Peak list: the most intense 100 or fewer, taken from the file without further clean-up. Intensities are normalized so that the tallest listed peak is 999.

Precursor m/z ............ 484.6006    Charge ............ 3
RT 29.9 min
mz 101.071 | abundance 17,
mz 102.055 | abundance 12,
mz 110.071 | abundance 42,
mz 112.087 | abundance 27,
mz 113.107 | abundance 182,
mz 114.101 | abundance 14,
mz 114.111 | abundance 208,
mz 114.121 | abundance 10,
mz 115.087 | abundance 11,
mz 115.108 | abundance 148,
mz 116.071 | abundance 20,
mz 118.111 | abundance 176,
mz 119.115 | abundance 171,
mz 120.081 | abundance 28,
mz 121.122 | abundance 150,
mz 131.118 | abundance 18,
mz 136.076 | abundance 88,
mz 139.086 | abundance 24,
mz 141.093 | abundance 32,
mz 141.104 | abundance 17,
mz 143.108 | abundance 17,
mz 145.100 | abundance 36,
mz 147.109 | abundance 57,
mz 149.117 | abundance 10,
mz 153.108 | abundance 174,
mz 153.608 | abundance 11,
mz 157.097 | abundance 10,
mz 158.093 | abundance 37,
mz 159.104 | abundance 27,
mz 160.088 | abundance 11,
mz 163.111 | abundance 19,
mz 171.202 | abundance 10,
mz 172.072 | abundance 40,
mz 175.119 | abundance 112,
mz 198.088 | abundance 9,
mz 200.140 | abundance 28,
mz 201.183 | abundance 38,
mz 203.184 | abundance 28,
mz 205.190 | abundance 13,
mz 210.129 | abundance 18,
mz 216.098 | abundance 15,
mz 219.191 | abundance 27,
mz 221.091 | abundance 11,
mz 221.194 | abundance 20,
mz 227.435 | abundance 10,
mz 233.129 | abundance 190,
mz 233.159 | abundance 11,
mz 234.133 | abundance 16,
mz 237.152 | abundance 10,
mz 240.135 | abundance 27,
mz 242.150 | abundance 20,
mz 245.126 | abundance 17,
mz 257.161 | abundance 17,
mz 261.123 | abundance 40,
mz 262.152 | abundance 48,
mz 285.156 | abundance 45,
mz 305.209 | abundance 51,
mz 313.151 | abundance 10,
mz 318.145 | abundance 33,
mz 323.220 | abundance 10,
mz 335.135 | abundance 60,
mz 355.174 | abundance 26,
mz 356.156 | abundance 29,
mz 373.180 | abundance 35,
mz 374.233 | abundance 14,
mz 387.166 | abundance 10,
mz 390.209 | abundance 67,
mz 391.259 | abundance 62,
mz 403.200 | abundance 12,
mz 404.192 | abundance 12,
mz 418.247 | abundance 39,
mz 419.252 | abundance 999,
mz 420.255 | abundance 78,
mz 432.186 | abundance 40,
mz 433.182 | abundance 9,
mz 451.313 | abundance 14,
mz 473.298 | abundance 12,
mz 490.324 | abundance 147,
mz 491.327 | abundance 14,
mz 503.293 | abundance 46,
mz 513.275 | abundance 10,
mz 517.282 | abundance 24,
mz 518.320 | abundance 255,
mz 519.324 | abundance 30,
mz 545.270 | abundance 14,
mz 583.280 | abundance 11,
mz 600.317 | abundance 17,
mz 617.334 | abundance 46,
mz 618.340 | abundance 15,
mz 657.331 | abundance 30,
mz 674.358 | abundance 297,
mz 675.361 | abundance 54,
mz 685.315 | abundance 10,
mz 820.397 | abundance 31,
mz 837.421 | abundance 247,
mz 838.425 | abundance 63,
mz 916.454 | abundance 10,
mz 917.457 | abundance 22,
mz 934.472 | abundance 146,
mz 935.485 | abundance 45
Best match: (itraq8)-NVPYGNIQSR, probability 99%
PTMs: an iTRAQ 8-plex tag on the N-terminus; Elemental formula: C56[13C]7H102N19[15N]O19; Theoretical neutral mass: 1450.7835 Da; Precursor mass error: -2.4 ppm; Intensity explained: 79%; Bond coverage: 9 of 9; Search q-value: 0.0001; Measured neutral mass: 1450.780 Da
Explained peaks:
m/z 419.252: b1
m/z 674.358: y6
m/z 518.320: b2
m/z 837.421: y7
m/z 114.111: reporter ion
m/z 233.129: PY-CO internal
m/z 113.107: reporter ion
m/z 118.111: reporter ion
m/z 119.115: reporter ion
m/z 121.122: reporter ion
m/z 115.108: reporter ion
m/z 490.324: a2
m/z 934.472: y8
m/z 175.119: y1
m/z 136.076: imm. Y
m/z 420.255: b1 iso1
m/z 390.209: y3
m/z 838.425: y7 iso1
m/z 391.259: a1
m/z 335.135: YGN internal
m/z 675.361: y6 iso1
m/z 262.152: y2
m/z 617.334: y5
m/z 503.293: y4
m/z 285.156: GNI internal
m/z 261.123: PY internal
m/z 432.186: PYGN internal
m/z 172.072: GN internal
m/z 158.093: y1-NH3
m/z 373.180: y3-NH3
m/z 318.145: PYG internal
m/z 820.397: y7-NH3
m/z 657.331: y6-NH3
m/z 519.324: b2 iso1
m/z 112.087: imm. R-NH3
m/z 242.150: IQ internal
m/z 101.071: imm. Q
m/z 245.126: y2-NH3
m/z 234.133: PY-CO internal iso1
m/z 618.340: y5 iso1
m/z 216.098: QS internal
m/z 491.327: a2 iso1
m/z 545.270: PYGNI internal
m/z 221.091: YG internal
m/z 114.121: reporter ion
m/z 916.454: y8-H2O
m/z 198.088: QS-H2O internal

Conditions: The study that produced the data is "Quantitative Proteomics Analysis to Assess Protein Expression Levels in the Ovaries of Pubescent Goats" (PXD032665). Organism: Capra hircus. Experimental condition: strain: Anhui white goat; material: ovary; itraq mix: prepubertal and pubertal ovaries. Digestion was done with trypsin. The mass spectrometer used for acquisition was Q Exactive HF.